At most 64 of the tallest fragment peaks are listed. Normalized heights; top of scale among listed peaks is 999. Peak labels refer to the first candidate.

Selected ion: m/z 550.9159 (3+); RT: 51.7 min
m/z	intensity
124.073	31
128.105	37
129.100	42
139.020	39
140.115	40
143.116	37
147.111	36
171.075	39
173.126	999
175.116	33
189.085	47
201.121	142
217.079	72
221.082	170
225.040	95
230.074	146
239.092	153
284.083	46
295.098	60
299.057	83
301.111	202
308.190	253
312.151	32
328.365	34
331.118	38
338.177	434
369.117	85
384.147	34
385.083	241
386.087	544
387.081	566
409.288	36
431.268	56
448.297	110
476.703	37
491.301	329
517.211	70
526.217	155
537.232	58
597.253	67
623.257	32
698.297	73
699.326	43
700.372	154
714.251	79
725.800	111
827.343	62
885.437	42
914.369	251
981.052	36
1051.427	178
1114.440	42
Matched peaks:
175.116 y1
338.177 y2
597.253 y5
698.297 y6
827.343 y7
914.369 y8
1051.427 y9
526.217 y9^2
725.800 y13^2
201.121 b2
517.211 y9-H2O^2
173.126 a2
301.111 internal NDA
Proposed peptides:
#1 SLNDAVHSETSGDYR (confident)
Modified residues: none
Monoisotopic mass: 1649.7281 Da
Precursor error: -1.4 ppm
Intensity explained: 41%
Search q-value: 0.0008
Precursor neutral mass: 1649.726 Da

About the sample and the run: Sample conditions: organism: Nicotiana benthamiana. Cleavage enzyme: trypsin. Instrument and fragmentation method: Orbitrap Exploris 480, HCD.